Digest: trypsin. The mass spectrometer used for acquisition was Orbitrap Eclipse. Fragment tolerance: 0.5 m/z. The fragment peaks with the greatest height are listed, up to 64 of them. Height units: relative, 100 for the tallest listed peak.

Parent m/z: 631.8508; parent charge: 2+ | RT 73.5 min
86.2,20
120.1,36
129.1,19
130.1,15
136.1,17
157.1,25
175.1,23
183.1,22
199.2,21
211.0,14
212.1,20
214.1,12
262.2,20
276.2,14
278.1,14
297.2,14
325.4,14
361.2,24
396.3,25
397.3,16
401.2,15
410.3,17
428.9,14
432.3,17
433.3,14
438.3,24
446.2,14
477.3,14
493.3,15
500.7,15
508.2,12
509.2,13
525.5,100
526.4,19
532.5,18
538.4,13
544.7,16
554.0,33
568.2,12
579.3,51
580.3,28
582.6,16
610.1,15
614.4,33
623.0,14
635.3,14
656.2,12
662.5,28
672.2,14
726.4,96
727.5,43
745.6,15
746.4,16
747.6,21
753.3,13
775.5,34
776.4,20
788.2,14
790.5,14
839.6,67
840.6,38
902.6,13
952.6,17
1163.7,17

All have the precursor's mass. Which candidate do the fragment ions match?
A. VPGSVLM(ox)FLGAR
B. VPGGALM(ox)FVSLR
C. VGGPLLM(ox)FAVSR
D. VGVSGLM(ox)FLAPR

C (VGGPLLM(ox)FAVSR). Matches (b and y ions) = 3 for A, 4 for B, 15 for C and 6 for D.

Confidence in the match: confident, 99%
Peak annotations: imm. L/I at 86.2; imm. F at 120.1; a2 at 129.1; b2 at 157.1; y1 at 175.1; b3 at 214.1; y2 at 262.2; y3 at 361.2; a5 at 396.3; y4 at 432.3; y9++ at 525.5; y10++ at 554.0; y5 at 579.3; parent-H2O++ at 623.0; y6 at 726.4; y6 M+1 at 727.5; y7 at 839.6; y7 M+1 at 840.6; b9 at 902.6; y8 at 952.6; y11 at 1163.7